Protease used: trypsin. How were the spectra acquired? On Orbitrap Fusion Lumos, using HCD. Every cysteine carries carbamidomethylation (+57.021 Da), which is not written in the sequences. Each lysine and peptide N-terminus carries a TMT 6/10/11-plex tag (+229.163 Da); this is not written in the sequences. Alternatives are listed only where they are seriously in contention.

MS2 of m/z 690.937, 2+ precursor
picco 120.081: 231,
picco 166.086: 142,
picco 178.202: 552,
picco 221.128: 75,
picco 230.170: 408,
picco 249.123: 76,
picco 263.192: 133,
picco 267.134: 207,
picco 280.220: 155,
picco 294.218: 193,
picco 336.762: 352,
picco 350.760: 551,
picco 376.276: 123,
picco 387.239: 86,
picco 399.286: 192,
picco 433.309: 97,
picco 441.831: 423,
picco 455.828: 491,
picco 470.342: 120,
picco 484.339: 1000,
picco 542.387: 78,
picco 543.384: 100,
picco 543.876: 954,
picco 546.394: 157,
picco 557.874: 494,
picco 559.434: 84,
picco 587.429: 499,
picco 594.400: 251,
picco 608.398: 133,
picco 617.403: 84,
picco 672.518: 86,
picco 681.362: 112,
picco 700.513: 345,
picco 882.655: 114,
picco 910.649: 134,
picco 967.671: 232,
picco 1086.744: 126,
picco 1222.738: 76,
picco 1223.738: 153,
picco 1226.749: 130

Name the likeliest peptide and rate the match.
KLPLGFTF
Posterior probability: 0.99

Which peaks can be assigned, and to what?
484.339 is b5^2+, 587.429 is b1, 557.874 is b6^2+, 455.828 is b4^2+, 230.170 is whole tag, 700.513 is b2, 967.671 is b5, 120.081 is F immonium, 267.134 is y2, 166.086 is y1, 910.649 is b4, 608.398 is b7^2+, 882.655 is a4, 681.362 is y6, 672.518 is a2, 559.434 is a1, 249.123 is y2-H2O

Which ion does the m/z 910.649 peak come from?
The signal at m/z 910.649 corresponds to b4, namely the first 4 residues (KLPL), charge 1+.

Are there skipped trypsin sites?
Missed after K1; count 1.